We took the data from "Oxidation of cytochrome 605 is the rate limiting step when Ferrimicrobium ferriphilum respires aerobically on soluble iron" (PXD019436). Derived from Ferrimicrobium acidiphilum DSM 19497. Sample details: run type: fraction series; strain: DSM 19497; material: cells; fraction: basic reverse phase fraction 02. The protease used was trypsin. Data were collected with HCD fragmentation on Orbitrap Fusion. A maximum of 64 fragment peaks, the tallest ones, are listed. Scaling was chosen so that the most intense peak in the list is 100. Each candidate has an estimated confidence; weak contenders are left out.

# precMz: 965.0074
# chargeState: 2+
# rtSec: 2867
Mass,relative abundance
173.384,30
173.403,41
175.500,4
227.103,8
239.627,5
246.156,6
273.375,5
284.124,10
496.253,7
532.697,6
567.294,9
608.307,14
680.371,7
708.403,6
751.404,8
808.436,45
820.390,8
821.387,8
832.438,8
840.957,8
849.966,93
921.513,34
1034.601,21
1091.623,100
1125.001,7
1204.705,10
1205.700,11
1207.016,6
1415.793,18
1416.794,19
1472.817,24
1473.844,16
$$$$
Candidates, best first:
1) ETPEGPNIGLIGALASYAR 0.99
Protein: DNA-directed RNA polymerase subunit beta (rpoB, A0A0D8FWV3)
Protein positions: 452-470
Precursor neutral mass: 1928.000 Da
Peptide ends: one end was not made by the enzyme
Identified fragments:
y2	246.156
y4	496.253
y5	567.294
y6	680.371
y7	751.404
y8	808.436
y9	921.513
y10	1034.601
y11	1091.623
y12	1204.705
y14	1415.793
y14++	708.403
y15	1472.817
y17++	849.966
y17-H2O++	840.957
b8-H2O	820.390
internal PE	227.103
internal PEG	284.124
internal PEGPNI	608.307
b8-H2O isotope	821.387
y12 isotope	1205.700
y14 isotope	1416.794